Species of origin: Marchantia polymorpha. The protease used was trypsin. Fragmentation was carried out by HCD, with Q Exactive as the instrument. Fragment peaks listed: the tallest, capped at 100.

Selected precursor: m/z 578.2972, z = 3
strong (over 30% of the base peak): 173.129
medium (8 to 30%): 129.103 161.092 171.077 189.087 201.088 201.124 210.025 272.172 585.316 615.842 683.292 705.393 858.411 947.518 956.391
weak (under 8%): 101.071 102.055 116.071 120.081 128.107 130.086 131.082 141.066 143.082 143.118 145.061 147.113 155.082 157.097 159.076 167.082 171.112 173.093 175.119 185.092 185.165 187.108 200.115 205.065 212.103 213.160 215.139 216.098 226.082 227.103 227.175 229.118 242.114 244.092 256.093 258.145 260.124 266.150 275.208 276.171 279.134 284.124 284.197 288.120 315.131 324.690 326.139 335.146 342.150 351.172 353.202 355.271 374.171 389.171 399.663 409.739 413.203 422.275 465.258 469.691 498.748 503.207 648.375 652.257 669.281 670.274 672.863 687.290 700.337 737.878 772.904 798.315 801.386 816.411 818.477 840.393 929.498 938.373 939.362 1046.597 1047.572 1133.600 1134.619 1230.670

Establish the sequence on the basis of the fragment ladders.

With a charge of 3+, the precursor at m/z 578.2972 amounts to 1731.870 Da as a neutral molecule.

Reading the y ions from the C-terminus, with water plus a proton (19.018) as the start:
y1 147.113: +128.095 = K
y2 275.208: +128.095 = K
y3 422.275: +147.067 = F
y5 648.375: +226.100 = tentatively E + P, order unknown
y6 705.393: +57.018 = G
y7 818.477: +113.084 = L/I
y8 947.518: +129.041 = E
y9 1046.597: +99.079 = V
y11 1230.670: +184.073 = tentatively P + S, order unknown
Difference between MH+ and the last y ion: 502.21 = residues not identified by this step

b series (read from the N-terminus; start 1.007, a proton):
b2 189.087: +188.080 = tentatively G + M, or S + T, order unknown
b3 260.124: +71.037 = A
b4 389.171: +129.047 = E
b5 503.207: +114.036 = N
b7 687.290: +184.083 = tentatively P + S, order unknown

So far the sequence reads <188.080>AEN<184.083>VELG<226.100>FKK, with masses in place of the unread parts. I and L are not distinguished.

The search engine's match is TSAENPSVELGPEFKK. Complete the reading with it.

188.080 Da is TS, whose residues add up to 188.080.
184.083 Da is PS, whose residues add up to 184.085.
226.100 Da is PE, whose residues add up to 226.095.
The whole peptide comes to 1731.868 Da, against 1731.870 measured.

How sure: near certain
Fragment assignments:
ion	m/z
Imm-E	102.055
Imm-F	120.081
y(1)-H2O	129.103
y(1)-NH3	130.086
y(1)	147.113
a(2)	161.092
b(2)-H2O	171.077
b(2)	189.087
b(3)-H2O	242.114
b(3)	260.124
y(2)	275.208
GPE internal	284.124
SAE internal	288.120
AEN internal	315.131
y(5)²⁺	324.690
y(6)²⁺	353.202
PEF internal	374.171
b(4)	389.171
y(7)²⁺	409.739
PSVE internal	413.203
y(3)	422.275
y(8)-H2O²⁺	465.258
b(5)	503.207
y(11)²⁺	615.842
y(5)	648.375
b(7)-H2O	669.281
b(7)-NH3	670.274
y(12)²⁺	672.863
b(7)	687.290
y(6)	705.393
y(14)²⁺	772.904
y(15)²⁺	816.411
y(7)	818.477
y(8)-H2O	929.498
y(8)	947.518
y(9)	1046.597
y(10)	1133.600
y(11)	1230.670